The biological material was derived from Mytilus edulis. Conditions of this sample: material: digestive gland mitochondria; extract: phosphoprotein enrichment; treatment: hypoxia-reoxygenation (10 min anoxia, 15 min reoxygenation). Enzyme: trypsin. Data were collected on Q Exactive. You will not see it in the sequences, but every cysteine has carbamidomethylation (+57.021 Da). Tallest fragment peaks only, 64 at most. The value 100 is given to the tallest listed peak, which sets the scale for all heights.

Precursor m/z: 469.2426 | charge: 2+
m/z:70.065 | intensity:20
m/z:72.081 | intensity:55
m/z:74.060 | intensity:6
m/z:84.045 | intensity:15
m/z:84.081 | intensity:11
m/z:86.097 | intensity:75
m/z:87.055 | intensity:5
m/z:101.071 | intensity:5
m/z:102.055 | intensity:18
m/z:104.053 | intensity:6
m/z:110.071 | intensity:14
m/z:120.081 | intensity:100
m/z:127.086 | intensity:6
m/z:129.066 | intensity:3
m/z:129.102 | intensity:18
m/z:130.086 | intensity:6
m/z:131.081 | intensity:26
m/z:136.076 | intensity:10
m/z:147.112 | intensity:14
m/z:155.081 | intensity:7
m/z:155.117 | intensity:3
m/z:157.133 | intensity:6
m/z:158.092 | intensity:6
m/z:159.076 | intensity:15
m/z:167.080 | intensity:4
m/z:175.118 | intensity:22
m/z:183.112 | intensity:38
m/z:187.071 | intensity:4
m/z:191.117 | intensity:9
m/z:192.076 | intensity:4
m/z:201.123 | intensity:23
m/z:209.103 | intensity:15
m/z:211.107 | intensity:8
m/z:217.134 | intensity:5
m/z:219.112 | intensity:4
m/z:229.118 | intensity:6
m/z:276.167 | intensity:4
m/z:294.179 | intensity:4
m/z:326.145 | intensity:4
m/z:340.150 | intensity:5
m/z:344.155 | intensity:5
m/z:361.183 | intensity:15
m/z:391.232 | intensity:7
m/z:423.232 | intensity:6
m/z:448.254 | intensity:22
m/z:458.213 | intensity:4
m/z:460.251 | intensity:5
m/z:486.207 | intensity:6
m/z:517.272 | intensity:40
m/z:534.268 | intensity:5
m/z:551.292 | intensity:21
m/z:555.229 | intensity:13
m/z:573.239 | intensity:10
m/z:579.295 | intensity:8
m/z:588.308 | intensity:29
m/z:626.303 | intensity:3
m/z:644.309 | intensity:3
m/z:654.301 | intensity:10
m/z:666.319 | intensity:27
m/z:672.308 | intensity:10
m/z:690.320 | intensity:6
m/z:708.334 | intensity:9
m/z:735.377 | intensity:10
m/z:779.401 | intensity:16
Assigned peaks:
y1 +R	175.118
y2 +T	276.167
y3 +F	423.232
y4 +Q	551.292
y5 +D	666.319
y6 +L	779.401
b2 +SA	159.076
y1-NH3	158.092
y4-NH3	534.268
a2	131.081
imm. T	74.060
imm. Q-NH3	84.045
imm. L/I	86.097
imm. Q	101.071
imm. F	120.081
Assignment: SALDQFTR (high, 99%)
PTMs: none
Precursor error: +4.4 ppm
Protein: Ketoreductase domain-containing protein (MEDL_32595, A0A8S3SE09)
Location: 164-171
Order not shown by the fragments: S1-A2